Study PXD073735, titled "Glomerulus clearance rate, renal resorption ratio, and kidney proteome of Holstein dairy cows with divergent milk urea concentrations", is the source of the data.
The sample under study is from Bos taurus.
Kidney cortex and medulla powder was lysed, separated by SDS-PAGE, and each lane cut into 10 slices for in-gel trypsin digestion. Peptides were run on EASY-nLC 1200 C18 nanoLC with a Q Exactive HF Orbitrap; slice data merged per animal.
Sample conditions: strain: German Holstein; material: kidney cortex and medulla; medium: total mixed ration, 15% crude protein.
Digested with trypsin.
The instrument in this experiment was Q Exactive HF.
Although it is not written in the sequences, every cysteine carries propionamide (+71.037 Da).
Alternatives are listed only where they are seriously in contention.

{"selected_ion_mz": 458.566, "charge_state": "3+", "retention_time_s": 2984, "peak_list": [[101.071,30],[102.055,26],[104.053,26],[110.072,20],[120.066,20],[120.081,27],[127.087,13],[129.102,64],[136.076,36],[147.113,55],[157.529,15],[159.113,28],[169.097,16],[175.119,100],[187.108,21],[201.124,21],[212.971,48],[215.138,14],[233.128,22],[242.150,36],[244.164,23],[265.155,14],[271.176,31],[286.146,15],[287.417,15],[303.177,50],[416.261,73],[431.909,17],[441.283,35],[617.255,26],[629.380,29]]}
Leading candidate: LQEDMQNVLQR [almost certain]
Modifications: none
Formula: C56H96N18O20S
Protein match: Acyl-CoA-binding domain-containing protein 5 (ACBD5, P07106)
Organism: Bos taurus
Fragment assignments:
101.071  imm Q
102.055  imm E
104.053  imm M
175.119  y1+
242.150  b2+
303.177  y2+
416.261  y3+
617.255  b5+
629.380  y5+